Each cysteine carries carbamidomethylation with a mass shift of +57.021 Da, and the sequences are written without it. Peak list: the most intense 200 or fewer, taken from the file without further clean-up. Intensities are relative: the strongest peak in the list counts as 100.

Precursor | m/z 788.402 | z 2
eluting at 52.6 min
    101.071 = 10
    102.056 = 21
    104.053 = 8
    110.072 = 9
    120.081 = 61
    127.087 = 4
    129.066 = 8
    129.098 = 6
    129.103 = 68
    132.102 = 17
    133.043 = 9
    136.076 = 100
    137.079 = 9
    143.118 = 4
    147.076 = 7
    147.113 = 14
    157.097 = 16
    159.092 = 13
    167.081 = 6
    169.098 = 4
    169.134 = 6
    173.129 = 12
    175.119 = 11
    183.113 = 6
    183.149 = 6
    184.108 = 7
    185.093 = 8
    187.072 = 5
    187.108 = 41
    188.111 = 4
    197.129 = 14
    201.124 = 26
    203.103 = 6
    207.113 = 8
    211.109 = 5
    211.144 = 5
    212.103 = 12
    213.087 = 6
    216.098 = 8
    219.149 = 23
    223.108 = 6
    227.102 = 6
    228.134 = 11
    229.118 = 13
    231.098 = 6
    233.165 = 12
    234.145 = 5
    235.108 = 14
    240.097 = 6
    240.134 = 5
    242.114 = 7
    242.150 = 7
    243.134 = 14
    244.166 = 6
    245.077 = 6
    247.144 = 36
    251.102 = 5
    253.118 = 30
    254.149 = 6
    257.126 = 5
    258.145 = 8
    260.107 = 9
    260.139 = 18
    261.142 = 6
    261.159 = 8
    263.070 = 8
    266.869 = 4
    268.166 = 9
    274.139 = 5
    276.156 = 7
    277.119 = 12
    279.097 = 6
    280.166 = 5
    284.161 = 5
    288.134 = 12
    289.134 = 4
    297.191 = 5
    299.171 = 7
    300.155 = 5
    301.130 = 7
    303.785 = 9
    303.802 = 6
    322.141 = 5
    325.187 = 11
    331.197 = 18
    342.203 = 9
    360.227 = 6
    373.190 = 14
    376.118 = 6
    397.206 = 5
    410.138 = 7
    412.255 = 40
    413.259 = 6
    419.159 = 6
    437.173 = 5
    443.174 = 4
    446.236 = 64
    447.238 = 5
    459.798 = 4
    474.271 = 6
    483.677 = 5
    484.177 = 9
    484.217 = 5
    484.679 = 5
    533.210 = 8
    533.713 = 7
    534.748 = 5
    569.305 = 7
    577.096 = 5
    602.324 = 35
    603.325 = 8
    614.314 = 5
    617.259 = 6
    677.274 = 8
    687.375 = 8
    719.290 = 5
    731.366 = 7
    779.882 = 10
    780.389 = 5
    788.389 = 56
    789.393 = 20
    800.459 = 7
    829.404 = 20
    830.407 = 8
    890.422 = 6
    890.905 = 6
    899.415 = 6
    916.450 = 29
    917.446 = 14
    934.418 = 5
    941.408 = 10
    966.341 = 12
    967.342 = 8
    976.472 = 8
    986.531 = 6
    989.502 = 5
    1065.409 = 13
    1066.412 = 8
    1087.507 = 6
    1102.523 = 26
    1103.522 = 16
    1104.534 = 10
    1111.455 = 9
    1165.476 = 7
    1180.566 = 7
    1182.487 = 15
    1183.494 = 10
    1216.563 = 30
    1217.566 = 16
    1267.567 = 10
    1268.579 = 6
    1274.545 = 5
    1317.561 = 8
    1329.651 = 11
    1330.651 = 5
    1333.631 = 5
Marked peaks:
y4: 446.236
F immonium: 120.081
b2: 247.144
y6: 602.324
y11: 1216.563
y9: 916.450
y10: 1102.523
a2: 219.149
E immonium: 102.056
y11 M+1: 1217.566
y10 M+1: 1103.522
y9 M+1: 917.446
W immonium: 159.092
y12: 1329.651
y1: 175.119
y10 M+2: 1104.534
Q immonium: 101.071
precursor-17^2+: 779.882
y6 M+1: 603.325
y7: 731.366
int. GVP: 254.149
y9-17: 899.415
b3: 360.227
b4: 474.271
y4 M+1: 447.238
y12 M+1: 1330.651
int. VPS: 284.161
precursor-17^2+ M+1: 780.389
Top hit: VFINWQGEGVPSSR
ID confidence: 99%
Modifications: none; Bond coverage: 8 of 13; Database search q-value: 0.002; Protein match: Drebrin-like protein B (LOC116297894, A0A6P8I2N6); Position in protein: 80-93; Precursor neutral mass: 1574.789 Da; Specificity: one end was not made by the enzyme; Residues whose order the peaks leave open: V1-F2, Q6-G7, G9-V10, P11-S13

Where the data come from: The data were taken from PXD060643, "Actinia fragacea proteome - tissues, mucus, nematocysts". The specimen is from Actinia fragacea. Enzyme used for proteolysis: trypsin. Spectra from Q Exactive HF, fragmentation method HCD.